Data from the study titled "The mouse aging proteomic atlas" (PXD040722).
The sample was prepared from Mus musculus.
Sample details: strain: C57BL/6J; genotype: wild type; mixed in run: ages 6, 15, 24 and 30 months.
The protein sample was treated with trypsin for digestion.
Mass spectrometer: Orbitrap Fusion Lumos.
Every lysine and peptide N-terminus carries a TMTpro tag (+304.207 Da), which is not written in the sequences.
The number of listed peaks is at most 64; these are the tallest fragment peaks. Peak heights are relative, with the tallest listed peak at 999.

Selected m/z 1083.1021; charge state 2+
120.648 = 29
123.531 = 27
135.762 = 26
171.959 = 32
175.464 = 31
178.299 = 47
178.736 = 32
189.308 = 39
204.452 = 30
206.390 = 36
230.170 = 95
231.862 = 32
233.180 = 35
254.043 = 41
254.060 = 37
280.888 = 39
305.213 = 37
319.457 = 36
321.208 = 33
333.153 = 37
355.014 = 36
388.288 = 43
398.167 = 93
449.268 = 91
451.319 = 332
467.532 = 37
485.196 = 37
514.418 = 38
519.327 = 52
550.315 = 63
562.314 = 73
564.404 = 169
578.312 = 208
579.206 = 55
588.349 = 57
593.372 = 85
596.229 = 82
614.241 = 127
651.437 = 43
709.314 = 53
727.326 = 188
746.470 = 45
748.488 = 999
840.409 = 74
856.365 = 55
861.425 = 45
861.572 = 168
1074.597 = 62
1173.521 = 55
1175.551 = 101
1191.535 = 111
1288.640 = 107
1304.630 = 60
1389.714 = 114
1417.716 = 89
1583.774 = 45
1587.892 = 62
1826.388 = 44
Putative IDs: unknown